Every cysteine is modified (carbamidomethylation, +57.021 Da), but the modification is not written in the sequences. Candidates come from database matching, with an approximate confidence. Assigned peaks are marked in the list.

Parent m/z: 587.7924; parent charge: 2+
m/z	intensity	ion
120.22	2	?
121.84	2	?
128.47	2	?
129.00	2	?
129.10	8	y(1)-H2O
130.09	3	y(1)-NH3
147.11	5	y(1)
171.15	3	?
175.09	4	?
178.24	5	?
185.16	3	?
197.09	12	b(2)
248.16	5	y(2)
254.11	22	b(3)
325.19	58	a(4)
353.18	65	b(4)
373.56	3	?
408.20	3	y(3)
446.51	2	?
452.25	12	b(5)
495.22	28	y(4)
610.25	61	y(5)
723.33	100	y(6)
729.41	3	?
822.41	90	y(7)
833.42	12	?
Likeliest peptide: VN(-nh3)GVVLDSCTK
Estimated probability: 75%
Other contenders: something else (25%)

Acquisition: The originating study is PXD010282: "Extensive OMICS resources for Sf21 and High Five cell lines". The study's record names Spodoptera frugiperda and Trichoplusia ni. Sample conditions: strain: High Five; material: cells; extract: tryptic peptides, high pH reversed-phase prefractionated; method: MaxQuant Andromeda peak list, HCD FTMS. Protease: trypsin. The software merged each recognised isotope cluster into one peak at charge 1.